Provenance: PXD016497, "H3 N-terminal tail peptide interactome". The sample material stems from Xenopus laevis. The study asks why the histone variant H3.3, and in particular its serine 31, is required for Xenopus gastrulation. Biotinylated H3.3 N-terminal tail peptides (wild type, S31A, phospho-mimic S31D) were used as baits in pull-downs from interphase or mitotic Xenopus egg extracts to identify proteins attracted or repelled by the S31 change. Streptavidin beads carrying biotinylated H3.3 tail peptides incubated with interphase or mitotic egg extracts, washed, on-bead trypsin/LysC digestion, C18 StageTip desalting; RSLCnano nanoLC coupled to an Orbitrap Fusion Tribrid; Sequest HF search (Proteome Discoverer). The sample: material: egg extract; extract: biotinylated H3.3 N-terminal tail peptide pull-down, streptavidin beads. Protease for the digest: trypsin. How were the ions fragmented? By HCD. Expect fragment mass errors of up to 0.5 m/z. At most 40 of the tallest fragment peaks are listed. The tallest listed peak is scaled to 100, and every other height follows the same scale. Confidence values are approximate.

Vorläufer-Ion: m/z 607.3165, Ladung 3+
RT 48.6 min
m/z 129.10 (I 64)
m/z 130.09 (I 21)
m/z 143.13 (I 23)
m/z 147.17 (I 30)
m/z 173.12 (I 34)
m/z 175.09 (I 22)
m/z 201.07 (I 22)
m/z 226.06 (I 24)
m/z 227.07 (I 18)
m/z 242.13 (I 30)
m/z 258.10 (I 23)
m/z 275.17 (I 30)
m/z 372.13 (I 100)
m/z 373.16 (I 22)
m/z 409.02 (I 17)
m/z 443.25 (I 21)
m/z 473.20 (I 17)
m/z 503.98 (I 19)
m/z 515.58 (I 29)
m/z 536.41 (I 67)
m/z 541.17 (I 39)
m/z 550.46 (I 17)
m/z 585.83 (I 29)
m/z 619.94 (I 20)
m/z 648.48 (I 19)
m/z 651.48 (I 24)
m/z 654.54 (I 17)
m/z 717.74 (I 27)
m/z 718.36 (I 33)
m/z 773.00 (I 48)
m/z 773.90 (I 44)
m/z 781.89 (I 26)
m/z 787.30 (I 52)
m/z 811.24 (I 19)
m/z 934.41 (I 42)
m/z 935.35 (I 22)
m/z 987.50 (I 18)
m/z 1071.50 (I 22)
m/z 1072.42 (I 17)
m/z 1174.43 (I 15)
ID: SGLQYTVHFGSSLAPGAK
Conf.: very high, 99%
Molecular formula: C82H126N22O25
Theoretical neutral mass: 1818.9264 Da
Intensity explained: 56%
Cleavages seen: 10 of 17
Source protein: Dolichyl-diphosphooligosaccharide--protein glycosyltransferase subunit 1 (rpn1.S, Q7ZX69)
Position in protein: 97-114
Protein's organism: Xenopus laevis
Order not fixed by the main ion series: S1-L3, Y5-T6, G10-L13, G16-A17
Peak annotations: 129.10 y1-H2O, 147.17 y1, 201.07 y2-NH3, 258.10 b3, 275.17 y3, 372.13 y4, 373.16 y4 isotope, 443.25 y5, 536.41 y11^2, 585.83 y12^2, 718.36 y14^2, 773.00 y15-H2O^2 or b15^2, 781.89 y15^2, 787.30 y9, 934.41 y10, 935.35 y10 isotope, 1071.50 y11, 1072.42 y11 isotope